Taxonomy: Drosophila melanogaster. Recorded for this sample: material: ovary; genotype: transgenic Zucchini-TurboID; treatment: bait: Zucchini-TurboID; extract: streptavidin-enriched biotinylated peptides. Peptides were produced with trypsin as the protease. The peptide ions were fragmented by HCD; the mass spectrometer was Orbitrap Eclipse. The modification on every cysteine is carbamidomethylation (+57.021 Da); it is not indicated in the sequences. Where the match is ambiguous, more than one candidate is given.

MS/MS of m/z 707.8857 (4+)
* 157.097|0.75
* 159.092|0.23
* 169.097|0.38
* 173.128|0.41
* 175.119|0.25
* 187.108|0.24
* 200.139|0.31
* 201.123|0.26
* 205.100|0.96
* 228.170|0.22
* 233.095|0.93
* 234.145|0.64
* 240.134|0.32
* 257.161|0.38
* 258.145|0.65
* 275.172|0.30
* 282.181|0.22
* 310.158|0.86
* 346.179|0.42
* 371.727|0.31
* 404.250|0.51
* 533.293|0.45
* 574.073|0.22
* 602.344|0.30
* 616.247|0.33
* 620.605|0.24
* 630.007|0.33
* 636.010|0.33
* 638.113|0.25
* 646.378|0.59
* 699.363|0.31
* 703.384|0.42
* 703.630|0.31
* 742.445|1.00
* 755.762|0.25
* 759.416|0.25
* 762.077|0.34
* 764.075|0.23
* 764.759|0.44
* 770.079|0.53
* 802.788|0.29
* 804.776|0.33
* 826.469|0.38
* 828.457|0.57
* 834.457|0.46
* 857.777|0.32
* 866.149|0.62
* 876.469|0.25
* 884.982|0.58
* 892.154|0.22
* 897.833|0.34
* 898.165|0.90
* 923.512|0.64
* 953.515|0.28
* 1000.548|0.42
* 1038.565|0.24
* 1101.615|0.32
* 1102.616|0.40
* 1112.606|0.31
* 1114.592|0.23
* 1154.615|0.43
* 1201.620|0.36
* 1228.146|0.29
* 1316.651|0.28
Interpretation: TMLAKAVAHHTTASFIRVVGSEFVQK - fairly confident
PTMs: none
Mass error: -1.1 ppm
Matched intensity: 38%
Backbone bonds with an ion: 10 of 25
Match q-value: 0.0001
Interpreted peaks: 275.17: y2, 834.46: y15 2+, 884.98: y16 2+, 953.52: y17 2+, 636.01: y17 3+, 762.08: y21 3+, 804.78: y22 3+, 828.46: y23 3+, 866.15: y24 3+, 233.10: b2, 346.18: b3, 923.51: b9, 1154.62: b22 2+, 770.08: b22 3+, 1228.15: b23 2+, 257.16: y2-H2O, 258.15: y2-NH3, 876.47: y16-NH3 2+, 205.10: a2, 703.38: precursor-H2O 4+, 703.63: precursor-NH3 4+